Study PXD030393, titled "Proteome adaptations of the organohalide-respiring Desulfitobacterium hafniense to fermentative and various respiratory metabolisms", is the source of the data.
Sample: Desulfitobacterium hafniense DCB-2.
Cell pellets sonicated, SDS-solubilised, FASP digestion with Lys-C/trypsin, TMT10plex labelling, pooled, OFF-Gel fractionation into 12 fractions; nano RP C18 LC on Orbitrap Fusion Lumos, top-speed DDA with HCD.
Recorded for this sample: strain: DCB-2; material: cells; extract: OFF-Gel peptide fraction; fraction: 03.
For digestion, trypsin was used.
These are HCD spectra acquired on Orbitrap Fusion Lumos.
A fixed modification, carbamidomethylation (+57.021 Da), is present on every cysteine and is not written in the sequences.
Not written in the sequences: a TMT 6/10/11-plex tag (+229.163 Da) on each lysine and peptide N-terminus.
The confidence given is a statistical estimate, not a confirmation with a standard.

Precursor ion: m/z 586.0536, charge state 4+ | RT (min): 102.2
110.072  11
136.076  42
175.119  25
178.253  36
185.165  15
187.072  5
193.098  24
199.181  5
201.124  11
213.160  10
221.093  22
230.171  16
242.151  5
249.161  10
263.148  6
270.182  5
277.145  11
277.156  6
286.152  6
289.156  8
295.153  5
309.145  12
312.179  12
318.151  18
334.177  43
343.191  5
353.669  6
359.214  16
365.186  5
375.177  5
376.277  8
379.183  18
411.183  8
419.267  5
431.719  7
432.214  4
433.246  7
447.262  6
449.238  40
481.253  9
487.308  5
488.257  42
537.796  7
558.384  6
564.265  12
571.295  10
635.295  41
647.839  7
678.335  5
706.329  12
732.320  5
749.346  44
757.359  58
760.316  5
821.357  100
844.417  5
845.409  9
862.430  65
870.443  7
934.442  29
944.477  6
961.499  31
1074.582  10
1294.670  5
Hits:
#1 EEM[Oxidation]ADILGYLVLNADHHR (very strong, 99%)
Modified residues: oxidation on M3
Precursor error: +5.0 ppm
Intensity explained: 81%
Bond coverage: 15 of 17
Identified fragments: 175.119 is y1+ | 312.179 is y2+ | 449.238 is y3+ | 564.265 is y4+ | 749.346 is y6+ | 375.177 is y6++ | 862.430 is y7+ | 431.719 is y7++ | 961.499 is y8+ | 481.253 is y8++ | 1074.582 is y9+ | 537.796 is y9++ | 1294.670 is y11+ | 647.839 is y11++ | 359.214 is b1+ | 488.257 is b2+ | 635.295 is b3+ | 706.329 is b4+ | 821.357 is b5+ | 934.442 is b6+ | 295.153 is y2-NH3+ | 432.214 is y3-NH3+ | 732.320 is y6-NH3+ | 844.417 is y7-H2O+ | 845.409 is y7-NH3+ | 944.477 is y8-NH3+ | 571.295 is b3-CH4SO+ | 757.359 is b5-CH4SO+ | 870.443 is b6-CH4SO+ | 678.335 is a4+ | 185.165 is int. LV-CO | 187.072 is int. AD | 193.098 is int. GY-CO | 213.160 is int. LV | 221.093 is int. GY | 249.161 is int. YL-CO | 277.156 is int. YL | 334.177 is int. LGY | 433.246 is int. GYLV | 447.262 is int. ILGY | 110.072 is imm. H | 136.076 is imm. Y | 230.171 is cleaved tag